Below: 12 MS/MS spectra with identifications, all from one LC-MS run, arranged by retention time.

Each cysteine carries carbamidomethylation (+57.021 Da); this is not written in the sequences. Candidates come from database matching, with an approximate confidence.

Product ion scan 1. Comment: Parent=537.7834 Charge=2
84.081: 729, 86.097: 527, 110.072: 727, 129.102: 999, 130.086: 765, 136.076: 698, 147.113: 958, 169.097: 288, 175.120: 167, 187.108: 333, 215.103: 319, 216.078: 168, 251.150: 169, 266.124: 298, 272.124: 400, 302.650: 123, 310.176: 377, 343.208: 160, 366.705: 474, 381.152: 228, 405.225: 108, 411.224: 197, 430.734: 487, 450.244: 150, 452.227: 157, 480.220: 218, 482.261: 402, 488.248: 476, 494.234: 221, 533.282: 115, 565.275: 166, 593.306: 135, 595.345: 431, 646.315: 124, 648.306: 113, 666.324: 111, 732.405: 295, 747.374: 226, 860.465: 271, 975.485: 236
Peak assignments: 129.102 (y1-H2O), 147.113 (y1), 130.086 (y1-NH3), 84.081 (immonium K-NH3), 110.072 (immonium H), 136.076 (immonium Y), 86.097 (immonium L/I), 430.734 (y8^2+), 488.248 (y9^2+), 366.705 (y6^2+), 595.345 (y5), 482.261 (y4), 272.124 (b3), 310.176 (y2), 187.108 (a2), 215.103 (b2), 266.124 (int(GAH)), 732.405 (y6), 860.465 (y8), 975.485 (y9), 381.152 (int(DGAH)), 747.374 (b8-H2O), 480.220 (b5), 411.224 (y3), 251.150 (int(HL)), 452.227 (a5), 593.306 (b6)
Matches:
1. VDGAHLATYK	near certain

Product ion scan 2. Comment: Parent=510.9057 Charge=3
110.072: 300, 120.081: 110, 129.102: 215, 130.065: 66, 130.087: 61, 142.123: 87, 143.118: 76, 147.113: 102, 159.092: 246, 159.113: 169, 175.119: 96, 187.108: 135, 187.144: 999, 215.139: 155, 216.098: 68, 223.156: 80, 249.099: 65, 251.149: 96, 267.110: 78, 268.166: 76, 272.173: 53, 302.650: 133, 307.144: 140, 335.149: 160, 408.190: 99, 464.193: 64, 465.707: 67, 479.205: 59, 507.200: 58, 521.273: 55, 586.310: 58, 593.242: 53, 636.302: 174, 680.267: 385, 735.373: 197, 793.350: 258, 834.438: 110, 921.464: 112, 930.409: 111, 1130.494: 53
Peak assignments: 187.144 (a2), 680.267 (y5), 110.072 (immonium H), 793.350 (y6), 159.092 (immonium W), 335.149 (y2), 215.139 (b2), 930.409 (y7), 175.119 (y1), 251.149 (int(HL)), 223.156 (int(HL-CO)), 267.110 (int(EH)), 465.707 (y7^2+), 249.099 (int(EH-H2O)), 464.193 (y3), 1130.494 (y9), 593.242 (y4)
Matches:
1. TIWAEHLSEECR	near certain

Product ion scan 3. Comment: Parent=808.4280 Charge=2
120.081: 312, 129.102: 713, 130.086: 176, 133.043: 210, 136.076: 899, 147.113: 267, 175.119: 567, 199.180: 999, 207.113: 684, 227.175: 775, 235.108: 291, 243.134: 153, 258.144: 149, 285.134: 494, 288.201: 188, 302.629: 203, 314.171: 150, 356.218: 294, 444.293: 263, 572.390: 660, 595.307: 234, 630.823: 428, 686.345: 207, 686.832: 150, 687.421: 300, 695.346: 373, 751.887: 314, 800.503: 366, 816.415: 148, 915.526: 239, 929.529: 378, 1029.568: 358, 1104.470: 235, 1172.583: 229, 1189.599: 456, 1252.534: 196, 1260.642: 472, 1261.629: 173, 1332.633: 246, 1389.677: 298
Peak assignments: 199.180 (a2), 227.175 (b2), 572.390 (y5), 175.119 (y1), 1260.642 (y11), 1189.599 (y10), 630.823 (y11^2+), 695.346 (y12^2+), 800.503 (y7), 1029.568 (y9), 751.887 (y13^2+), 687.421 (y6), 1389.677 (y12), 356.218 (b3), 444.293 (y4), 915.526 (y8), 595.307 (y10^2+), 133.043 (immonium C(cam)), 686.345 (y12-H2O^2+), 288.201 (y2), 243.134 (int(LE)), 686.832 (y12-NH3^2+), 314.171 (int(LEA))
Matches:
1. ILEACNDIDKGVIR	near certain

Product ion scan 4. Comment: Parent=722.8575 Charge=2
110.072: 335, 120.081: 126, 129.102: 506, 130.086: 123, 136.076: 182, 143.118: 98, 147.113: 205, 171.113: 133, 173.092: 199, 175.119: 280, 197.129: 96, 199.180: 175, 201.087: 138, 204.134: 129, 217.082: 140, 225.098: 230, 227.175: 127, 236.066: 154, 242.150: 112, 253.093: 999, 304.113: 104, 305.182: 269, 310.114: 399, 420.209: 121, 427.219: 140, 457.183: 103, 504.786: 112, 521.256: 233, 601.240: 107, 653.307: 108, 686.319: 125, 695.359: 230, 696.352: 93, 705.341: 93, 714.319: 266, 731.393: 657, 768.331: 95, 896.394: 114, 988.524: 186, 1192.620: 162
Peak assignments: 253.093 (b2), 731.393 (y7), 129.102 (y1-H2O), 310.114 (b3), 110.072 (immonium H), 305.182 (y3), 714.319 (b7), 521.256 (y5), 225.098 (a2), 147.113 (y1), 988.524 (y10), 1192.620 (y12), 217.082 (int(TD)), 427.219 (int(PITD)), 171.113 (int(GI)), 204.134 (y2), 120.081 (immonium F), 130.086 (y1-NH3), 420.209 (y4), 601.240 (b6), 457.183 (b4), 143.118 (int(GI-CO))
Matches:
1. DHGFSGIPITDTGK	near certain

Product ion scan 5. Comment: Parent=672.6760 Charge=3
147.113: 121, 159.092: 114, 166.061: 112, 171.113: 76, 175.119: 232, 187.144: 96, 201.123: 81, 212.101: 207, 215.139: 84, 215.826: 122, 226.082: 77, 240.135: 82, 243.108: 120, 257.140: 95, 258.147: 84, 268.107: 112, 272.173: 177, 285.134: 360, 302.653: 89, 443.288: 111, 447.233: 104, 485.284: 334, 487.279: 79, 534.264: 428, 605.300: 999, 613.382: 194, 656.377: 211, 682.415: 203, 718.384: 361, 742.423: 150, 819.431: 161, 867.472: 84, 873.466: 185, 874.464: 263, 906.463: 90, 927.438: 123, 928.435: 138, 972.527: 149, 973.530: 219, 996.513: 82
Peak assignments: 605.300 (y6), 534.264 (y5), 718.384 (y7), 175.119 (y1), 656.377 (b5), 212.101 (int(PN)), 819.431 (y8), 159.092 (immonium W), 447.233 (y4), 187.144 (int(TI-CO)), 906.463 (y9), 215.139 (int(TI)), 867.472 (b7), 996.513 (b8)
Matches:
1. KIWLDPNENSTIASANSR	near certain
Probable co-eluting peptide: FHNQLSEAIVMEKPNVR, charge 3, m/z 671.36; its peaks: 285.134 (b2), 485.284 (y4), 613.382 (y5), 742.423 (y6), 873.466 (y7), 927.438 (b8), 972.527 (y8)

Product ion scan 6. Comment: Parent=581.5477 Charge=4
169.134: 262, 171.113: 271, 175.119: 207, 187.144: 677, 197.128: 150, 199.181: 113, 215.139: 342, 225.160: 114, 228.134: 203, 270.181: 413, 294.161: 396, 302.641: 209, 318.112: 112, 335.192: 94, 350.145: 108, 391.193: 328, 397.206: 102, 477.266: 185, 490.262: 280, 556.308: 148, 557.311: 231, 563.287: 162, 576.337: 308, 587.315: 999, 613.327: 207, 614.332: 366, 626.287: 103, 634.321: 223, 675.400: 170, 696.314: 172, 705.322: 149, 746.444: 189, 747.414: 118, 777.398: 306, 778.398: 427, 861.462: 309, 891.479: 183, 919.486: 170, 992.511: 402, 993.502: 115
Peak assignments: 587.315 (y5), 187.144 (a2), 294.161 (y5^2+), 215.139 (b2), 391.193 (y3), 490.262 (y4), 175.119 (y1), 197.128 (b2-H2O), 350.145 (int(PDH))
Matches:
1. TIPDHIARPDYADTGIPVSER	very likely
Probable co-eluting peptide: AVMDAVVAATSK, charge 2, m/z 581.81; its peaks: 171.113 (b2), 335.192 (y3), 477.266 (y5), 576.337 (y6), 675.400 (y7), 746.444 (y8), 992.511 (y10)

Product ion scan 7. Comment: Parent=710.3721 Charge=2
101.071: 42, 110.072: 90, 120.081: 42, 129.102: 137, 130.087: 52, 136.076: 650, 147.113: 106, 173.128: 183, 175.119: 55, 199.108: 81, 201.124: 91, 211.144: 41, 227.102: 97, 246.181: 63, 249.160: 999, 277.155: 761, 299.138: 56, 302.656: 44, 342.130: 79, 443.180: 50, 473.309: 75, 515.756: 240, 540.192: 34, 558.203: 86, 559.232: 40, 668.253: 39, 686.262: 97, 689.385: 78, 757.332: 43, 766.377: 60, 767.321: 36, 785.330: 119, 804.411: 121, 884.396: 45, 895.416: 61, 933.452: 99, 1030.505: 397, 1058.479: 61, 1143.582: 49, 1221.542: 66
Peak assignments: 249.160 (a2), 277.155 (b2), 136.076 (immonium Y), 1030.505 (y9), 515.756 (y9^2+), 129.102 (y1-H2O), 804.411 (y7), 147.113 (y1), 933.452 (y8), 227.102 (int(PE)), 686.262 (int(PEDTDQ)), 558.203 (int(PEDTD)), 199.108 (int(PE-CO)), 342.130 (int(PED)), 689.385 (y6), 473.309 (y4), 246.181 (y2), 130.087 (y1-NH3), 443.180 (int(PEDT)), 1143.582 (y10), 101.071 (immonium Q), 211.144 (int(LP))
Matches:
1. YLLPEDTDQVVK	near certain

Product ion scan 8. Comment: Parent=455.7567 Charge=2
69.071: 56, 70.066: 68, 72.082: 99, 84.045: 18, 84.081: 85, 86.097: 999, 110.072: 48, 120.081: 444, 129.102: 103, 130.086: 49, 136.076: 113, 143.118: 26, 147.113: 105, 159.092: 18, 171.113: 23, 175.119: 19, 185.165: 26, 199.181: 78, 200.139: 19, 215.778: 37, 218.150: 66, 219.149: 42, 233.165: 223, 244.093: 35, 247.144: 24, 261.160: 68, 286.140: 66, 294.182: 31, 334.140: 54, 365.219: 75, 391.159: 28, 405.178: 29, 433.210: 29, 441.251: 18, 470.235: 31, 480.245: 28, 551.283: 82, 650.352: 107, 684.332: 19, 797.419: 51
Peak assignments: 86.097 (immonium L/I), 120.081 (immonium F), 233.165 (a2), 650.352 (y6), 147.113 (y1), 129.102 (y1-H2O), 72.082 (immonium V), 84.081 (immonium K-NH3), 551.283 (y5), 365.219 (y3), 261.160 (b2), 286.140 (int(VAD)), 218.150 (y2), 334.140 (int(ADF)), 797.419 (y7), 130.086 (y1-NH3), 219.149 (int(FV-CO)), 405.178 (int(ADFA)), 433.210 (int(FVAD)), 480.245 (y4), 143.118 (int(VA-CO)), 247.144 (int(FV)), 171.113 (int(VA)), 200.139 (y2-H2O)
Matches:
1. IFVADFAK	near certain

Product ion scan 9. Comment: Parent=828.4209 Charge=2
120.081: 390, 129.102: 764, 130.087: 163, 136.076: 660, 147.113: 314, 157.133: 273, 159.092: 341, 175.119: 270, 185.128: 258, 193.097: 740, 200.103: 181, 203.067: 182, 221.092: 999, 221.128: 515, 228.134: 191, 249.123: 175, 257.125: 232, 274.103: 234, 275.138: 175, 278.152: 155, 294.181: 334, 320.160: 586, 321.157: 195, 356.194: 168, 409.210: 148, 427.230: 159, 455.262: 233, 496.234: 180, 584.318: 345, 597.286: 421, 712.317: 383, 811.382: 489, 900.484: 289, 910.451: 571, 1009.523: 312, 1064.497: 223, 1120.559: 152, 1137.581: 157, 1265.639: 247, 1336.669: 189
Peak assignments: 221.092 (b2), 129.102 (y1-H2O), 193.097 (a2), 136.076 (immonium Y), 320.160 (b3), 910.451 (y8), 811.382 (y7), 597.286 (y5), 120.081 (immonium F), 712.317 (y6), 294.181 (y2), 147.113 (y1), 1009.523 (y9), 1265.639 (y12), 257.125 (int(GAQ)), 228.134 (int(QV)), 1336.669 (y13), 203.067 (int(SD)), 200.103 (int(AQ)), 496.234 (y4), 356.194 (int(GAQV)), 130.087 (y1-NH3), 1137.581 (y10), 1120.559 (y10-NH3), 409.210 (y3)
Matches:
1. GYVAGAQVVVDTSDFK	near certain

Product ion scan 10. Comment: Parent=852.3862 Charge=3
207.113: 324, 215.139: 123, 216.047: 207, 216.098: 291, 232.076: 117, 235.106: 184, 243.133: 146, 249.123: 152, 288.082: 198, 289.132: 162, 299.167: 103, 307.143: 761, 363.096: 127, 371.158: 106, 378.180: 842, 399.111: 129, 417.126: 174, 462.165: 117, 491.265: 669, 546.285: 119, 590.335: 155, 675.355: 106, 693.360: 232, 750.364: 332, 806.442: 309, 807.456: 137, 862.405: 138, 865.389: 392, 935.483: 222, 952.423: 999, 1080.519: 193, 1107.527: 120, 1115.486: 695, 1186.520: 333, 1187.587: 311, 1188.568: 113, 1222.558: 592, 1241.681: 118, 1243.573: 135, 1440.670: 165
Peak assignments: 952.423 (y8), 378.180 (y3), 307.143 (y2), 1115.486 (y9), 491.265 (y4), 1222.558 (b11), 865.389 (y7), 1186.520 (y10), 750.364 (y6), 207.113 (int(AY-CO)), 806.442 (b7), 216.098 (int(TN)), 693.360 (b6), 935.483 (b8), 288.082 (int(GDD)), 235.106 (int(AY)), 417.126 (int(EGDD)), 1440.670 (b13), 289.132 (y2-H2O), 590.335 (y5), 249.123 (int(TF)), 243.133 (int(LE)), 363.096 (int(SDC)), 215.139 (int(LE-CO)), 1107.527 (b10), 546.285 (b5), 232.076 (int(AC)), 462.165 (int(SDCV))
Matches:
1. KTNTTFLEGDDFAYSDCVLACK	near certain

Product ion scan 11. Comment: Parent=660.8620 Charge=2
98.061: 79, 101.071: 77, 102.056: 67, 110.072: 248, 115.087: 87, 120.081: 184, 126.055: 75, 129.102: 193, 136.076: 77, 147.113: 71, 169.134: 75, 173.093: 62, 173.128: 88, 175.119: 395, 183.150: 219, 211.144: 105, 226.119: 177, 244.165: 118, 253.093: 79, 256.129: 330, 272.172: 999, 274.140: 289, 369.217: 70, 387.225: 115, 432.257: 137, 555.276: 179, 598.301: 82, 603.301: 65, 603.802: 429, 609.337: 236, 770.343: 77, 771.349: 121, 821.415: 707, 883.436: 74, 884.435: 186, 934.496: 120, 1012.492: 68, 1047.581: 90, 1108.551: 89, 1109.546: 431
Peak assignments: 821.415 (y7), 175.119 (y1), 256.129 (b3-H2O), 274.140 (b3), 609.337 (y5), 120.081 (immonium F), 934.496 (y8), 387.225 (b4), 1047.581 (y9), 369.217 (b4-H2O)
Matches:
1. SSVLLPDTSVFR	very likely

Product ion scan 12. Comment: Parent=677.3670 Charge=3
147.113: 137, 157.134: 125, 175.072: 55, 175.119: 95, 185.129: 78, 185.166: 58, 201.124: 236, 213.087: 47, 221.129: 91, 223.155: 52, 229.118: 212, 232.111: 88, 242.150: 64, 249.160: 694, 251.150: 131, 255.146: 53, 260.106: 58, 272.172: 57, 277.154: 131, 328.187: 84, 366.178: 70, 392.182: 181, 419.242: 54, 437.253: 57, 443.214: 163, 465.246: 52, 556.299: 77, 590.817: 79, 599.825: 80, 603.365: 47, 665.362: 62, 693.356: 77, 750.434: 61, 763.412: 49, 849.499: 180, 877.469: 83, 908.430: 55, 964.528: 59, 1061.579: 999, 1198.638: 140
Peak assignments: 1061.579 (y9), 249.160 (a2), 201.124 (int(LD-CO)), 229.118 (int(LD)), 392.182 (b3), 849.499 (y7), 443.214 (int(DIVD)), 1198.638 (y10), 251.150 (int(LH)), 277.154 (b2), 157.134 (int(AI-CO)), 175.119 (y1), 328.187 (int(DIV)), 877.469 (y15^2+), 599.825 (y10^2+), 590.817 (y10-H2O^2+), 185.129 (int(AI)), 366.178 (int(DLH)), 750.434 (y6), 964.528 (y8), 272.172 (y2), 419.242 (y3), 255.146 (y2-NH3), 465.246 (int(VDLH)), 223.155 (int(LH-CO)), 763.412 (y13^2+), 603.365 (y5), 213.087 (int(PD))
Matches:
1. YLDIVDLHPDVFAIFPR	very likely

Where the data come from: Sample source (organism): Echinococcus multilocularis. Experimental condition: material: metacestode vesicle tissue; method: nanoLC C18, Q Exactive, data-dependent label-free. Digestion: trypsin. Fragmentation by HCD.